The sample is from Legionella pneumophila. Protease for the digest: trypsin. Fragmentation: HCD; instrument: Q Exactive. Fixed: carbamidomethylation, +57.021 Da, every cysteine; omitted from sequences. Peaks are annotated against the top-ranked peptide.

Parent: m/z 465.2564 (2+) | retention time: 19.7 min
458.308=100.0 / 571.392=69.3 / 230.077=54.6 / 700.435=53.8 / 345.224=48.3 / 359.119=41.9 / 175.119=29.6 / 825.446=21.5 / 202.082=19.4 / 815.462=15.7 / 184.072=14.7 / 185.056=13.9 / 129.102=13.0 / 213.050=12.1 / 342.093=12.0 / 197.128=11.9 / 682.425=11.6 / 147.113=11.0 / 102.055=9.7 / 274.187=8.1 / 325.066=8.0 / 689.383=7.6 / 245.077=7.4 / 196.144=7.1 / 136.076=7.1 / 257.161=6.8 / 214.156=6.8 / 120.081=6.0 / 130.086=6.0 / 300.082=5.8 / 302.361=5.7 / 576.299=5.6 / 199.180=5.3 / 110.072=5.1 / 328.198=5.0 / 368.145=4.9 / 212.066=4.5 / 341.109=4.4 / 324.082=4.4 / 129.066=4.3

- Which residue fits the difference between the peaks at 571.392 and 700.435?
  The peaks are 129.043 apart, matching glutamate (E) with residue mass 129.043.

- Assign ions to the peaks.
  y1 +R 175.119
y2 +V 274.187
y3 +A 345.224
y4 +I 458.308
y5 +I 571.392
y6 +E 700.435
y7 +D 815.462
b2 +ND 230.077
b3 +E 359.119
y2-NH3 257.161
y3-NH3 328.198
y6-H2O 682.425
b2-H2O 212.066
b2-NH3 213.050
b3-H2O 341.109
b3-NH3 342.093
a2 202.082
int(DE) 245.077
E immonium 102.055

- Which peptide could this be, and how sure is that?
  NDEIIAVR
Match probability: 99%

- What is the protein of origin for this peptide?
  Cell division protein ZipA (zipA, A0AAN5KRV8), residues 55 to 62 (not unique: other genes encoding it, 3).

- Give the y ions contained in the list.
  y1, y2, y3, y4, y5, y6 and y7.